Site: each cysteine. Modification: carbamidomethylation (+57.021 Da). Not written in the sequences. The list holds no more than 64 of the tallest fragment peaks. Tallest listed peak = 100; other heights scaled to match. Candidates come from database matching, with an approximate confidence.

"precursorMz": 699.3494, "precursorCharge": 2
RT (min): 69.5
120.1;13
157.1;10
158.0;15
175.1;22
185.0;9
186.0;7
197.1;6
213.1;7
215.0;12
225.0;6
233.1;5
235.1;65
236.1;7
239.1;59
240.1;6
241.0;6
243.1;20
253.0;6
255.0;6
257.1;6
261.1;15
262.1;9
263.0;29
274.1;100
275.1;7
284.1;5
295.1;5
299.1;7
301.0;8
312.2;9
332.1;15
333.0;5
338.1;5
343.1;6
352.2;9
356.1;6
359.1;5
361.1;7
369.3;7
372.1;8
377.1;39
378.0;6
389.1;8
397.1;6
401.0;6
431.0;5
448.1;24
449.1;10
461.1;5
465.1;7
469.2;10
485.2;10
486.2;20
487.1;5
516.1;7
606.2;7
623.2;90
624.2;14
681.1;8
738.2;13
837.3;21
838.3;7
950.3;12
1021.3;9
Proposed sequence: DFNAIVDHPDVR (prob. 99%)
PTMs: none
Molecular formula: C61H92N18O20
Calculated mass: 1396.6735 Da
From protein: Putative major head protein (ORF122, F1D1E5)
Observed mass: 1396.684 Da
Order not fixed by the main ion series: D1-F2
Fragment matches:
y(1) 175.1
y(2) 274.1
y(3) 389.1
y(4) 486.2
y(5) 623.2
y(6) 738.2
y(7) 837.3
y(8) 950.3
b(2) 263.0
b(3) 377.1
b(4) 448.1
y(1)-H2O 157.1
y(1)-NH3 158.0
y(2)-NH3 257.1
y(3)-NH3 372.1
y(4)-NH3 469.2
y(5)-NH3 606.2
b(3)-H2O 359.1
b(4)-NH3 431.0
a(2) 235.1
immonium F 120.1
b(3) iso1 378.0
y(4) iso1 487.1
y(5) iso1 624.2
y(7) iso1 838.3

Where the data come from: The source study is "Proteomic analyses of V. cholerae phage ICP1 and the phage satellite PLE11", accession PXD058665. The study's record names Vibrio cholerae O1 biovar El Tor str. N16961 and Vibrio phage ICP1_2006_E. Recorded for this sample: strain: ICP1_2006_Dha_E deltaCRISPR deltacas2-3; material: purified ICP1 virions; genotype: PLE-negative host; treatment: infection with ICP1_2006_Dha_E deltaCRISPR deltacas2-3 at MOI 2.5. The enzyme used for digestion was trypsin. Instrument and fragmentation method: Orbitrap Fusion Lumos, HCD. Expect fragment mass errors of up to 0.5 m/z.